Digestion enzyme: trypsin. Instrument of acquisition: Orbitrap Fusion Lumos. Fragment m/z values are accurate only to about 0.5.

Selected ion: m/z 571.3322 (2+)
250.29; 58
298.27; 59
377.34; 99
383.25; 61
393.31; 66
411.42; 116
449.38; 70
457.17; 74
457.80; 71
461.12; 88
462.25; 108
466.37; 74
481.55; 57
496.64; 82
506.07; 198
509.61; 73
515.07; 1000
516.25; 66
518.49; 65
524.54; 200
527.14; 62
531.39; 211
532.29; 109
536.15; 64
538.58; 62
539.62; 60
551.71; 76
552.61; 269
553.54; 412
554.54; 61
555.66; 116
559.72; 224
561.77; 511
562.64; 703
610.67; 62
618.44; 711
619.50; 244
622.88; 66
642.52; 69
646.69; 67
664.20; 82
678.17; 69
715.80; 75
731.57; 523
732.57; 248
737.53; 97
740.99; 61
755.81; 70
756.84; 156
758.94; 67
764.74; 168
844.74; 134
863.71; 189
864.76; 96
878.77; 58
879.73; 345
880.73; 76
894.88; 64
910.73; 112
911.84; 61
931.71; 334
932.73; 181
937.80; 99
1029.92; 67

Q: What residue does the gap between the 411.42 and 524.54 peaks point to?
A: A residue mass of 113.08, that of leucine or isoleucine (L/I), matches the observed gap of 113.12.

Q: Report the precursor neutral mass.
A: Computed: 1140.650 Da. Method: (m/z − 1.00728) × 2.

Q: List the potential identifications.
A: LPSLLSGLEGR (0.99)

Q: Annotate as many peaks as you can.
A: y5 531.39, y6 618.44, y7 731.57, y8 844.74, y9 931.71, y10^2 515.07, b3 298.27, b4 411.42, b5 524.54, b9 910.73, y10-18^2 506.07, p-18^2 562.64, y6+i 619.50, y7+i 732.57, b9+i 911.84, y9+i 932.73

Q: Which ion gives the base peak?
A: Ion y10^2 is the peak at m/z 515.07: the last 10 residues (PSLLSGLEGR), charge 2+.

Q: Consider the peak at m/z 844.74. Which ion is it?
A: m/z 844.74 represents y8, namely the last 8 residues (LLSGLEGR), charge 1+.

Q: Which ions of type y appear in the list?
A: y5, y6, y7, y8, y9 and y10.